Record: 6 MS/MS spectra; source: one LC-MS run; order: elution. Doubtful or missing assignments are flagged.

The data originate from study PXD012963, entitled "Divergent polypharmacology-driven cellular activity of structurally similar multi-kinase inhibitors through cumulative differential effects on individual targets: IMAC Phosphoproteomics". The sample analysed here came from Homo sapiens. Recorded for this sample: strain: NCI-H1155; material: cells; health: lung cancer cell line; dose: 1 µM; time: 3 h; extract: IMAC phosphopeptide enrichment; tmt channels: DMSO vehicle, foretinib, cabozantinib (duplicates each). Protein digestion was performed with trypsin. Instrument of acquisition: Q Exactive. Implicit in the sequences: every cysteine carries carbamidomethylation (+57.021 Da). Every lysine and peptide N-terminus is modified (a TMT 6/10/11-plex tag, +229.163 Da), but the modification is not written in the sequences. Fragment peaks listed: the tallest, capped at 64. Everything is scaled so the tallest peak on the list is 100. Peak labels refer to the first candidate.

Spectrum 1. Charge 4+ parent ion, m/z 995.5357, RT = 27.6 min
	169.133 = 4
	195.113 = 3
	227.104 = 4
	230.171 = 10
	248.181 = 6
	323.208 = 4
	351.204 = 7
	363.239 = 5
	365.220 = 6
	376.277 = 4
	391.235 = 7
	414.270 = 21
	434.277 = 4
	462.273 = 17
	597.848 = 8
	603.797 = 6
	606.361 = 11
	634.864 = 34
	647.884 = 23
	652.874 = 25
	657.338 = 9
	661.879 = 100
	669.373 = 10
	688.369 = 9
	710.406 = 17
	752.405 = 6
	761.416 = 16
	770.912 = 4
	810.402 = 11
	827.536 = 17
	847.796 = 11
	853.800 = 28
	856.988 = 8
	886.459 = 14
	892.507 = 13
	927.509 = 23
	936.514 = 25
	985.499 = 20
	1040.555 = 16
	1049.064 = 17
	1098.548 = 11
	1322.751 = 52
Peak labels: y5 827.536, y5++ 414.270, y9++ 634.864, y12++ +PSS(ph) 810.402, y16++ 985.499, y16+++ 657.338, y18++ +PE 1098.548, y23+++ 886.459, b8++ 597.848, b9 +Q 1322.751, b9++ 661.879, b10++ +P 710.406, b13++ +PPV 856.988, b14++ +A 892.507, y10-H3PO4++ 669.373, y12-H3PO4++ 761.416, y16-H3PO4++ 936.514, b9-H2O++ 652.874, PP internal 195.113, PE internal 227.104, PGPV internal 351.204, PPVA internal 365.220, PPPV internal 391.235, PPPVA internal 462.273, whole tag 230.171
Possible identities:
* KYGGSVGSQPPPVAPEPGPVPSS(ph)PSQEPPTKR, probable
Monoisotopic mass: 3978.0861 Da
Explained intensity: 72%
Species: Homo sapiens

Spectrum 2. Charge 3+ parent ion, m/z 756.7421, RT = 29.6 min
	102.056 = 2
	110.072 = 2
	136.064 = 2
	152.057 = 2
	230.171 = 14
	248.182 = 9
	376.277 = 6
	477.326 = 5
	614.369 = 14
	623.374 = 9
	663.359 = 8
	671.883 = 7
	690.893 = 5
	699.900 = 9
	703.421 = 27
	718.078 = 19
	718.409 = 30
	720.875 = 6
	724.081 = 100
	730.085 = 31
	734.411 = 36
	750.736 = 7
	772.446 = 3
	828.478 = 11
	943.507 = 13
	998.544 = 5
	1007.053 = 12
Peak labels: y1 +K 376.277, y2 +T 477.326, y4 +PE 703.421, y9++ 663.359, y10++ +D 720.875, b5 828.478, b6 +D 943.507, b10++ 699.900, y5-H3PO4 772.446, y9-H3PO4++ 614.369, y10-H3PO4++ 671.883, b10-H2O++ 690.893, b11-H3PO4++ 734.411, prec-H3PO4+++ 724.081, prec-H2O+++ 750.736, immonium E 102.056, whole tag 230.171
Possible identities:
* DRVLDDVSIRS(ph)PETK, probable
Monoisotopic mass: 2267.1928 Da
Explained intensity: 69%
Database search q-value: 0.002
Species: Homo sapiens

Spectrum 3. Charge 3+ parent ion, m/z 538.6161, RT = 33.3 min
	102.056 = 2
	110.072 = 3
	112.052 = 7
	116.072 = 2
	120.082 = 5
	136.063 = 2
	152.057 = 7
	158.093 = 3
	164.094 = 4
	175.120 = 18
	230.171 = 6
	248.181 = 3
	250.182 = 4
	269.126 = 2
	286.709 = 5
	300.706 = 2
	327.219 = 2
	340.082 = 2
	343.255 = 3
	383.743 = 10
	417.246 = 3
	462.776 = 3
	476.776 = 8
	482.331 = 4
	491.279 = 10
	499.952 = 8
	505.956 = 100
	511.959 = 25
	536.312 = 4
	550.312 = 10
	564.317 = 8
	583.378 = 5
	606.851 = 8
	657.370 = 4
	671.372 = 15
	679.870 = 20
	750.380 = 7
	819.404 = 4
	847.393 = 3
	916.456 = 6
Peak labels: y1 +R 175.120, y3 +LE 417.246, y4 +F 564.317, y6 +GE 750.380, b1 +I 343.255, b2++ +R 250.182, b3++ +T 300.706, y1-NH3 158.093, y7-H3PO4 819.404, y8-H3PO4 916.456, b2-NH3 482.331, b3-NH3 583.378, b5-H3PO4++ 383.743, b7-H3PO4++ 476.776, b8-H3PO4++ 550.312, b9-H3PO4++ 606.851, b10-H3PO4++ 671.372, prec-H3PO4+++ 505.956, immonium E 102.056, immonium F 120.082, whole tag 230.171
Possible identities:
* IRTPS(ph)GEFLER, secure
Monoisotopic mass: 1612.8177 Da
Explained intensity: 66%
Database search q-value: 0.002
Species: Homo sapiens

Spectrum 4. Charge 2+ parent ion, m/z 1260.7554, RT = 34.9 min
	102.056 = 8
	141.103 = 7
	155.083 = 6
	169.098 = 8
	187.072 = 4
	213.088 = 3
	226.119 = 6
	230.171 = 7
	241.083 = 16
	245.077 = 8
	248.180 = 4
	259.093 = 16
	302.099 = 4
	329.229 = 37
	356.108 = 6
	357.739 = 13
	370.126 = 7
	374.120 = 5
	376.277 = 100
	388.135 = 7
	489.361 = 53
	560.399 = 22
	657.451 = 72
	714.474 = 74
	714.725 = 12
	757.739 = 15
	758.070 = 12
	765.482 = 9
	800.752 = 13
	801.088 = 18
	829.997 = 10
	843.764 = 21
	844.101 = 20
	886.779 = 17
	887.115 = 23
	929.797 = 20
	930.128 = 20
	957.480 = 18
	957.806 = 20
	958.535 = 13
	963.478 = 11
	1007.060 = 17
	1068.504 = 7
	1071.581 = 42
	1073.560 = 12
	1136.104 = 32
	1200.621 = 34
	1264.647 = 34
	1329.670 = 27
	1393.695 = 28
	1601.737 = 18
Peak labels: none
Possible identities: no reliable match

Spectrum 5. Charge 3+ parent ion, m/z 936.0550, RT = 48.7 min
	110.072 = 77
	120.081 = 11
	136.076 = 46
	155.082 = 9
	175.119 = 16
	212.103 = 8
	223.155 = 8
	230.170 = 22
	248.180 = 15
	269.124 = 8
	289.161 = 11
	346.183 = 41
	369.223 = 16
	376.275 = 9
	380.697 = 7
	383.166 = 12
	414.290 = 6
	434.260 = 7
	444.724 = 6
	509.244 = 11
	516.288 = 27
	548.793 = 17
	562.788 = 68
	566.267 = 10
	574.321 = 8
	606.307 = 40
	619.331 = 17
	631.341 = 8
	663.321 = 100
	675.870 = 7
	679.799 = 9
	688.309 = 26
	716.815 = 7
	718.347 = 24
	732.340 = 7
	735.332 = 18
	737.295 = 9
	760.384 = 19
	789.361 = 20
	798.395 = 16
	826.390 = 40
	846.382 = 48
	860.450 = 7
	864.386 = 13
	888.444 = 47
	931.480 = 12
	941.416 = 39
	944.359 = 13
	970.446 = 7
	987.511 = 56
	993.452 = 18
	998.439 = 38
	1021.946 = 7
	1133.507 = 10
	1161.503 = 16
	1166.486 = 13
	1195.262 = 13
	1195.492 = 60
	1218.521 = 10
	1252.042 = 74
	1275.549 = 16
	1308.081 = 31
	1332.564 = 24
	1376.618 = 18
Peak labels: none
Possible identities: none found

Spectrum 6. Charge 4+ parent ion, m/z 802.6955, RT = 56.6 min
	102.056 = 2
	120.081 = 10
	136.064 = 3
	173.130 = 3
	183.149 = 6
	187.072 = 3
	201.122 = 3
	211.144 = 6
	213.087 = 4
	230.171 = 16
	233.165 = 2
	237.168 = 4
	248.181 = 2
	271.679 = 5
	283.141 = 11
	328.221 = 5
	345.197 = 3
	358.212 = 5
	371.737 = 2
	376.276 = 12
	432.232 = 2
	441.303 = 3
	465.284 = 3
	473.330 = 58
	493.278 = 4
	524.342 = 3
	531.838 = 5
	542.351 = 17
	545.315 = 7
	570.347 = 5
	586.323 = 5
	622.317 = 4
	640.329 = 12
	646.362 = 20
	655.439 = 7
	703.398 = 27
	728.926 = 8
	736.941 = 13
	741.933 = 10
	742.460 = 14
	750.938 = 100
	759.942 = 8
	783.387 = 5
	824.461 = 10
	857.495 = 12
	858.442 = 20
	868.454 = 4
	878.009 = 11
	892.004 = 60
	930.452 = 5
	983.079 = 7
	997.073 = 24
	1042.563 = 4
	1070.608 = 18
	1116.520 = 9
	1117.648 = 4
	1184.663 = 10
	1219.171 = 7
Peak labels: y1 +K 376.276, y2 +P 473.330, y2++ 237.168, y3 +S(ph) 640.329, b1 +D 345.197, b2 +S 432.232, b3 +I 545.315, b4 +T 646.362, b6 +PD 858.442, b8 +IA 1042.563, b10++ +TK 750.938, b13++ +PGQ 892.004, b15++ +PL 997.073, b16++ +F 1070.608, b18++ +LD 1184.663, y3-H3PO4 542.351, y3-H2O 622.317, y3-H3PO4++ 271.679, y4-H3PO4 655.439, y4-H3PO4++ 328.221, y5-H3PO4 742.460, y5-H3PO4++ 371.737, y6-H3PO4 857.495, y8-H3PO4 1117.648, b10-H2O++ 741.933, b19-H2O++ 1219.171, SI-CO internal 173.130, PL-CO internal 183.149, SI internal 201.122, PL internal 211.144, PD internal 213.087, PGQ internal 283.141, PLF internal 358.212, PGQPL internal 493.278, PLFLD internal 586.323, immonium F 120.081, whole tag 230.171
Possible identities:
* DSITPDIATKPGQPLFLDSIS(ph)PK, secure
Monoisotopic mass: 3206.7448 Da
Explained intensity: 79%
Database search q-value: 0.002
Species: Homo sapiens